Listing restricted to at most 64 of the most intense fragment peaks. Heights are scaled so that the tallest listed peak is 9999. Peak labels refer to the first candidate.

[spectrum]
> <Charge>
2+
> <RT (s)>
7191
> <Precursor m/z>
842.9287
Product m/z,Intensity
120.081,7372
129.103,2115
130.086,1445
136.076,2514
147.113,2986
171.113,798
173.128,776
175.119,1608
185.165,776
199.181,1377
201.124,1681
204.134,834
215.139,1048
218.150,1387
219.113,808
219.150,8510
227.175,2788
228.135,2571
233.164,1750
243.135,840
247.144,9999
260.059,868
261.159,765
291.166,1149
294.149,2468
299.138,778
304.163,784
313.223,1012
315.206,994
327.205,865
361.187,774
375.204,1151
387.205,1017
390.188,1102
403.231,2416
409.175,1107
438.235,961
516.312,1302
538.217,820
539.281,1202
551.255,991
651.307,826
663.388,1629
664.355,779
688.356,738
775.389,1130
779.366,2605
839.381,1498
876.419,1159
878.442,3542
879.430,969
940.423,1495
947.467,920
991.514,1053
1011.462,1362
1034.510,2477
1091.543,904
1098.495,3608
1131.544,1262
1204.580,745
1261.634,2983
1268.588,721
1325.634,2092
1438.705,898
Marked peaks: y1 +K 147.11, y2 +M[Oxidation] 294.15, y3 +D 409.18, y4 +E 538.22, y5 +L 651.31, y7 +ST 839.38, y8 +T 940.42, y9 +A 1011.46, y10 +S 1098.50, y12 +GL 1268.59, y13 +G 1325.63, y14 +I 1438.71, b2 +VF 247.14, y1-H2O 129.10, y1-NH3 130.09, y6-CH4SO 688.36, y9-CH4SO 947.47, y13-CH4SO 1261.63, a2 219.15, int IG 171.11, int LS-CO 173.13, int LS 201.12, int TL 215.14, int IGG 228.14, int FI-CO 233.16, int LE 243.14, int FI 261.16, int FIGG 375.20, imm. F 120.08
Call: VFIGGLSATSTLEDM[Oxidation]K (confidence 0.99)
Mods: oxidation on M15 | Elemental formula: C73H121N17O26S | Monoisotopic mass: 1683.8389 Da | Error: +2.3 ppm | Bonds covered: 12 of 15 | Species: Caenorhabditis elegans | Neutral mass: 1683.843 Da | Stretches of unproven order: V1-F2, G5-L6, S10-T11

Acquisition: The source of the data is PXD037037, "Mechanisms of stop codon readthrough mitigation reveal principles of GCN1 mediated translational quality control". Organisms in this study: Caenorhabditis elegans and Homo sapiens. The study examines how metazoan cells clear proteins made by stop codon readthrough into the 3′UTR, involving the BAG6 chaperone complex and the ribosome collision sensor GCN1. Proteomics covers affinity pull-downs (GFP-Trap interactome and mRNA pull-down of a YFP reporter) from C. elegans and samples from human HEK293 cells. Proteolysis: trypsin. Measured on Q Exactive HF (HCD).